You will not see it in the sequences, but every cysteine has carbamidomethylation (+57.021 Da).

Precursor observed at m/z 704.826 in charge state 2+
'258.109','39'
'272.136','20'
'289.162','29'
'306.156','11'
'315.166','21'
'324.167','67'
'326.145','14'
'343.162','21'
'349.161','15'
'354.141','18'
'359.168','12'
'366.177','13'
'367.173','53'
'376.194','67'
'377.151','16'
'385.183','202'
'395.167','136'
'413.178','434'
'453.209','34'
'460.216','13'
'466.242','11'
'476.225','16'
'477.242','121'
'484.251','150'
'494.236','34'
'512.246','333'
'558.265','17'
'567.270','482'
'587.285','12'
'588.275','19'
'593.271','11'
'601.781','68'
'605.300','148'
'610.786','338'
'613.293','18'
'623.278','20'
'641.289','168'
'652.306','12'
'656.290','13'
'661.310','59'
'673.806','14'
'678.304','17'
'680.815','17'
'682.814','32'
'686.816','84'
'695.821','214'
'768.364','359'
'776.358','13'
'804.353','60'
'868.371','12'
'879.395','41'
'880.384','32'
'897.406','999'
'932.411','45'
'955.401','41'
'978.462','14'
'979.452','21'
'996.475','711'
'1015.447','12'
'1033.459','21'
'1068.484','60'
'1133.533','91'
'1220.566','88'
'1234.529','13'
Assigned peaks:
  289.162 y2 +NR
  376.194 y3 +S
  477.242 y4 +T
  605.300 y5 +Q
  768.364 y6 +Y
  897.406 y7 +E
  996.475 y8 +V
  1133.533 y9 +H
  567.270 y9++
  1220.566 y10 +S
  610.786 y10++
  661.310 y11++ +T
  413.178 b4
  512.246 b5 +V
  641.289 b6 +E
  804.353 b7 +Y
  932.411 b8 +Q
  1033.459 b9 +T
  1234.529 b11 +SN
  272.136 y2-NH3
  359.168 y3-NH3
  460.216 y4-NH3
  587.285 y5-H2O
  588.275 y5-NH3
  879.395 y7-H2O
  880.384 y7-NH3
  978.462 y8-H2O
  979.452 y8-NH3
  558.265 y9-H2O++
  601.781 y10-H2O++
  652.306 y11-H2O++
  258.109 b3-H2O
  395.167 b4-H2O
  494.236 b5-H2O
  623.278 b6-H2O
  1015.447 b9-H2O
  385.183 a4
  484.251 a5
  613.293 a6
  776.358 a7
  695.821 parent-H2O++
  306.156 SHV-H2O internal
  324.167 SHV internal
  326.145 TSH internal
  366.177 HVE internal
  453.209 SHVE internal
Shortlist:
1) STSHVEYQTSNR (prob. 0.99)
Modified residues: none | Formula: C57H89N19O23 | Calculated mass: 1407.6379 Da | Termini: one end was not made by the enzyme | Stretches of unproven order: none

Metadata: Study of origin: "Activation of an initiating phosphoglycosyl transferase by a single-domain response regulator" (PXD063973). Sampled organism(s): Myxococcus xanthus DK 1622. Sample conditions: strain: DK1622 background; material: cells. Protease used: trypsin. The spectra come from Orbitrap Exploris 480, and fragmentation was by HCD.